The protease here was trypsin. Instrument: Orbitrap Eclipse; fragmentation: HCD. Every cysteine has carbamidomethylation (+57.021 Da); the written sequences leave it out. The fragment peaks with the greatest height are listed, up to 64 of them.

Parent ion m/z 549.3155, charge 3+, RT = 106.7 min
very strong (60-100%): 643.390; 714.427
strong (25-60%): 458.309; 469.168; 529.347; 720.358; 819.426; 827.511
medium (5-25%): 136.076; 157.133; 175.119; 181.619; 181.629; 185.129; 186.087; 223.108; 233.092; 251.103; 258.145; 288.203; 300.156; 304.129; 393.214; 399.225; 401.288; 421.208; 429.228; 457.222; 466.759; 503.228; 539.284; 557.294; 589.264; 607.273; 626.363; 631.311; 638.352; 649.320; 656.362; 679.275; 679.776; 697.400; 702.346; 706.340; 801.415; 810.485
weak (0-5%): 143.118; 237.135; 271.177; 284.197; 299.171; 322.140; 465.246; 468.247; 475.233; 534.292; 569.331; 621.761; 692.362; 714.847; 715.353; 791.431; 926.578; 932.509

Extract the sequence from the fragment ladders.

Neutral precursor mass: 1644.925 Da, from m/z 549.3155 at charge 3+.

From the C-terminus, the y series, with water plus one proton (19.018) as its origin:
y1 175.119: +156.101 = R
y2 288.203: +113.084 = L/I
y3 401.288: +113.085 = L/I
y4 458.309: +57.021 = G
y5 529.347: +71.038 = A
y6 643.390: +114.043 = N
y7 714.427: +71.037 = A
y8 827.511: +113.084 = L/I
y9 926.578: +99.067 = V
Subtract the last y ion from the whole peptide (MH+): 719.35 = a gap, left open

b ladder, starting at 1.007 for a proton, read from the N-terminus:
b2 251.103: +250.096 = perhaps S + Y (order unknown)
b3 322.140: +71.037 = A
b4 421.208: +99.068 = V
b5 534.292: +113.084 = L/I
b6 649.320: +115.028 = D
b7 720.358: +71.038 = A
b8 819.426: +99.068 = V
b9 932.509: +113.083 = L/I

So far the sequence reads {250.096}AVLDAVLANAGLLR, with masses in place of the unread parts. L is written for L/I.

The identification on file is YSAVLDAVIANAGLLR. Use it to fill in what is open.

The gap of 250.096 is YS, calculated 250.095.
Whole peptide: calculated 1644.920 Da, measured 1644.925.

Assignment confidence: 99%
Ions assigned: y7 714.427, y6 643.390, y8 827.511, y4 458.309, y5 529.347, b7 720.358, b8 819.426, imm Y 136.076, y2 288.203, y1 175.119, y7-NH3 697.400, b6 649.320, y8-NH3 810.485, a2 223.108, y6-NH3 626.363, b7-H2O 702.346, b3-H2O 304.129, int(AN) 186.087, int(IA) 185.129, b4 421.208, b2 251.103, b8-H2O 801.415, y3 401.288, int(LDA) 300.156, b6-H2O 631.311, int(AVLD) 399.225, int(IA-CO) 157.133, b2-H2O 233.092, int(SAV) 258.145, a4 393.214, a8 791.431, b3 322.140, y9 926.578, a7 692.362, int(IAN) 299.171, b5 534.292, y2-NH3 271.177, b9 932.509, int(AVL) 284.197